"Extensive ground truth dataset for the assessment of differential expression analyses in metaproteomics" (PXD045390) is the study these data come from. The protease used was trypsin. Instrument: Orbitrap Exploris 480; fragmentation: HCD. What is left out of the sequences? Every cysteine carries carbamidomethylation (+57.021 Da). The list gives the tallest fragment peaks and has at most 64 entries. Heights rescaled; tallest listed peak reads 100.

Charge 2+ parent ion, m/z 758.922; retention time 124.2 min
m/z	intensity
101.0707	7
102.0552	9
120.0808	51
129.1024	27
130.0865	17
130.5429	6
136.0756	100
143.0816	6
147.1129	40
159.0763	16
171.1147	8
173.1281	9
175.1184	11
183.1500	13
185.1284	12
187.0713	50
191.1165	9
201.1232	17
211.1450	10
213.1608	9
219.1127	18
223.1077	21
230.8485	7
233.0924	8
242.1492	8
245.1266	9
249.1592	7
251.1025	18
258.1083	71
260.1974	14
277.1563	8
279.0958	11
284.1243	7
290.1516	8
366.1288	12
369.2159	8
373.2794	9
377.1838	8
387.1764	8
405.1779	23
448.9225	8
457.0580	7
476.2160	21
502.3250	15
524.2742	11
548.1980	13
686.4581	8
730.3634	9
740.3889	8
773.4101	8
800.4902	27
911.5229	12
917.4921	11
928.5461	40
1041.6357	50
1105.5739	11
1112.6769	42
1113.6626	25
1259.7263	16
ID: DAAFALQNALEIIK (confident, 99%)
Elemental formula: C69H113N17O21 | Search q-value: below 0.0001 | Measured neutral mass: 1515.829 Da
Assigned peaks: immonium Q at 101.0707; immonium E at 102.0552; immonium F at 120.0808; y1-18 at 129.1024; y1-17 at 130.0865; int AA at 143.0816; y1 at 147.1129; a2 at 159.0763; int AL at 185.1284; b2 at 187.0713; int AF-28 at 191.1165; int AF at 219.1127; int LQ at 242.1492; b3 at 258.1083; y2 at 260.1974; int AAF at 290.1516; y3 at 373.2794; a4 at 377.1838; b4 at 405.1779; b5 at 476.2160; y4 at 502.3250; y7 at 800.4902; y8-17 at 911.5229; y8 at 928.5461; y9 at 1041.6357; y10 at 1112.6769; y11 at 1259.7263